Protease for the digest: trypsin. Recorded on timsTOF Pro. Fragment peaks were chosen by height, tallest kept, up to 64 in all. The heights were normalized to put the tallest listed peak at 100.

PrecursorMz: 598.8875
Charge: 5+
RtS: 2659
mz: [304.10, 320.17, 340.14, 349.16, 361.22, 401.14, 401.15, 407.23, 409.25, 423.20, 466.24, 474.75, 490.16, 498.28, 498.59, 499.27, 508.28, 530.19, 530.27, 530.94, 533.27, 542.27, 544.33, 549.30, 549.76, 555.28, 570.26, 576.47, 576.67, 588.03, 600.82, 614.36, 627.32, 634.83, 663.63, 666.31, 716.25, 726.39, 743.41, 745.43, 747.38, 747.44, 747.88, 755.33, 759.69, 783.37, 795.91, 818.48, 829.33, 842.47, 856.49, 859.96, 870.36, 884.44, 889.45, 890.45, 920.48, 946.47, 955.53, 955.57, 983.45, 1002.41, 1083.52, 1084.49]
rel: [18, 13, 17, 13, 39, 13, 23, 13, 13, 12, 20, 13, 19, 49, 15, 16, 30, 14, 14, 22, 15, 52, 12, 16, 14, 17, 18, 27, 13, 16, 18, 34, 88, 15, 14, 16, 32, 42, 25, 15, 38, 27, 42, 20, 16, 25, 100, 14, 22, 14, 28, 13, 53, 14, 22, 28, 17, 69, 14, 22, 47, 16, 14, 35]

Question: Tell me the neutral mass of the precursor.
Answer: 2989.401 Da; that is (m/z − 1.00728) times 5.

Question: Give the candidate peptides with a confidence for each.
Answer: LPEC[+71.0371]EADDGC[+71.0371]PKPPEIAHGYVEHSVR [almost certain, 99%]

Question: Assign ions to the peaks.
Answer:
- int(EC[+71.0371]), 304.10
- y3, 361.22
- y12(3+), 466.24
- int(C[+71.0371]EAD), 490.16
- y4, 498.28
- y13(3+), 498.59
- int(PPEIA), 508.28
- int(PEC[+71.0371]E), 530.19
- y14(3+), 530.94
- y9-18(2+), 533.27
- y9(2+), 542.27
- int(PKPPE), 549.30
- y5, 627.32
- int(PEC[+71.0371]EAD), 716.25
- y6, 726.39
- y13(2+), 747.38
- y13(2+) isotope, 747.88
- y20(3+), 759.69
- y21(3+), 783.37
- y14(2+), 795.91
- b7, 829.33
- y15(2+), 859.96
- y7, 889.45
- y8, 946.47
- y9, 1083.52